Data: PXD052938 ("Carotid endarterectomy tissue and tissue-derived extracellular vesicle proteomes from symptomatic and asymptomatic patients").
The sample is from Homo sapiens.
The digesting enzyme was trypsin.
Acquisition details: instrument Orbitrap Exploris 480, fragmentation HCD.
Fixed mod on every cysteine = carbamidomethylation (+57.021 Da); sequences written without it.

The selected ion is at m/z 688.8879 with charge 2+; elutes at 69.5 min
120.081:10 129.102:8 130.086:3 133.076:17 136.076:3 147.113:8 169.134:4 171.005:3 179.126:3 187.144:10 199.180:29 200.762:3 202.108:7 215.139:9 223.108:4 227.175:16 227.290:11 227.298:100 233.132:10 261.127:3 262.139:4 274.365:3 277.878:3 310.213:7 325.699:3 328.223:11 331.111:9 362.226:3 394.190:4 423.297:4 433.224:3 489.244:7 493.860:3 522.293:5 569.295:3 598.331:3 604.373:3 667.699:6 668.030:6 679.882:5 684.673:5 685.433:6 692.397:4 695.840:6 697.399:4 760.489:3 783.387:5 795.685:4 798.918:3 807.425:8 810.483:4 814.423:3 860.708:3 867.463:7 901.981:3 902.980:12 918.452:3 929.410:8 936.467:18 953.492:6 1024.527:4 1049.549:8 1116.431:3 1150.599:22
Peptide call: ILTIEDGIFEVK [99%]
Monoisotopic mass: 1375.7599 Da
Intensity explained: 33%
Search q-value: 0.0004
Neutral mass: 1375.761 Da
Annotation:
120.081  Imm-F
129.102  y1-H2O
130.086  y1-NH3
147.113  y1
199.180  a2
227.175  b2
310.213  b3-H2O
328.223  b3
423.297  b4-H2O
522.293  y4
679.882  precursor-H2O²⁺
692.397  y6
807.425  y7
918.452  y8-H2O
936.467  y8
1049.549  y9
1150.599  y10